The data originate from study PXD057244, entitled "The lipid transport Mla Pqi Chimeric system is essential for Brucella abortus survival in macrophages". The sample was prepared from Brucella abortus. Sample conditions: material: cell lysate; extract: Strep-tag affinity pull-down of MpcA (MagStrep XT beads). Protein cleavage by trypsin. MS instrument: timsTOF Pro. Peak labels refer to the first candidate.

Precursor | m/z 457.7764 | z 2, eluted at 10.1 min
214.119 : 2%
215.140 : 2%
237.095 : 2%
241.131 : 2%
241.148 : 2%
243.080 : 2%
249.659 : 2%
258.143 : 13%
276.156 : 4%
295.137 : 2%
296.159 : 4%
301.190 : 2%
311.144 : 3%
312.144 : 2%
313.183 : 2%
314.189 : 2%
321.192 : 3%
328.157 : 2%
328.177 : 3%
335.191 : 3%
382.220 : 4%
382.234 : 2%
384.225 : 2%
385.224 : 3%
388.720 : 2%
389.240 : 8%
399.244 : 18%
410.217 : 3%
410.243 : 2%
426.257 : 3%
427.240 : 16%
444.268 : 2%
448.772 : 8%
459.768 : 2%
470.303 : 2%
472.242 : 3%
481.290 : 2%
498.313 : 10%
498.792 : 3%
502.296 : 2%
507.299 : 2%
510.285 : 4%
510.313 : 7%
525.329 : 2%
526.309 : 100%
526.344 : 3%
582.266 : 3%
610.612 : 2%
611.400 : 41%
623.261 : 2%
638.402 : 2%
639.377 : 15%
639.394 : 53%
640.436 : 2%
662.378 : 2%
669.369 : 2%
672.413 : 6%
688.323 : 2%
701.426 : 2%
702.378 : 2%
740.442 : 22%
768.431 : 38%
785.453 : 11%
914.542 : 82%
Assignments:
m/z 214.119: int NV
m/z 258.143: y2-18
m/z 276.156: y2
m/z 311.144: b3-17
m/z 328.177: b3
m/z 389.240: y3
m/z 399.244: a4
m/z 410.217: b4-17
m/z 427.240: b4
m/z 448.772: precursor-18^2
m/z 470.303: y4-18
m/z 498.313: a5
m/z 526.309: b5
m/z 611.400: a6
m/z 639.394: b6
m/z 701.426: y6
m/z 740.442: a7
m/z 768.431: b7
m/z 914.542: precursor
Possible peptides:
1. GRNVVIEK	almost certain
PTMs: none | Calculated mass: 913.5345 Da | Mass error: +4.1 ppm | From protein: Chaperonin GroEL (groEL, P0CB35) | Residues: 35-42 | Taxon: Brucella abortus | Precursor neutral mass: 913.538 Da | Stretches of unproven order: G1-R2